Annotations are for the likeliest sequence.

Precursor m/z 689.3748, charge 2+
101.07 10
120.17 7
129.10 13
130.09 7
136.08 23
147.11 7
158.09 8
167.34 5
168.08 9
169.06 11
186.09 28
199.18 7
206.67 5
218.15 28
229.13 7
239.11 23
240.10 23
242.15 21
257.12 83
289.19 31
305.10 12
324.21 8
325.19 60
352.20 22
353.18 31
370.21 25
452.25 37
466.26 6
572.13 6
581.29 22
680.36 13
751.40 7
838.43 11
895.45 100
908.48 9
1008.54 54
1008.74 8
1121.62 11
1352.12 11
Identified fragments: 147.11 y1; 218.15 y2; 289.19 y3; 452.25 y4; 581.29 y5; 680.36 y6; 751.40 y7; 838.43 y8; 895.45 y9; 1008.54 y10; 1121.62 y11; 186.09 b2; 257.12 b3; 370.21 b4; 129.10 y1-18; 130.09 y1-17; 168.08 b2-18; 169.06 b2-17; 239.11 b3-18; 240.10 b3-17; 352.20 b4-18; 353.18 b4-17; 466.26 b5-17; 908.48 b10-18; 101.07 a1; 158.09 a2; 229.13 a3; 242.15 int(GAL); 136.08 immonium Y
What it could be:
* QGALLGSAVEYAAK (secure)
Modified residues: none
Formula: C61H100N16O20
Precursor error: +3.7 ppm
Explained intensity: 84%
Protein match: Ran guanine nucleotide release factor (SMACR_05916, A0A8S8ZTW3)
Species: Sordaria macrospora
Measured neutral mass: 1376.735 Da
Order not shown by the fragments: Q1-G2

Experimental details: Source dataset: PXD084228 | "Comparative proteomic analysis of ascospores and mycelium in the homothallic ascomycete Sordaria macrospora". Organism of origin: Sordaria macrospora. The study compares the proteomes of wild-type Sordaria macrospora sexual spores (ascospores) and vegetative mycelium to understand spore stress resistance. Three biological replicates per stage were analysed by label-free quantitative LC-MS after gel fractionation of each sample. Conditions of this sample: genotype: wild type; medium: SWG medium. The peptides result from digestion with trypsin. Instrument: Q Exactive HF, HCD.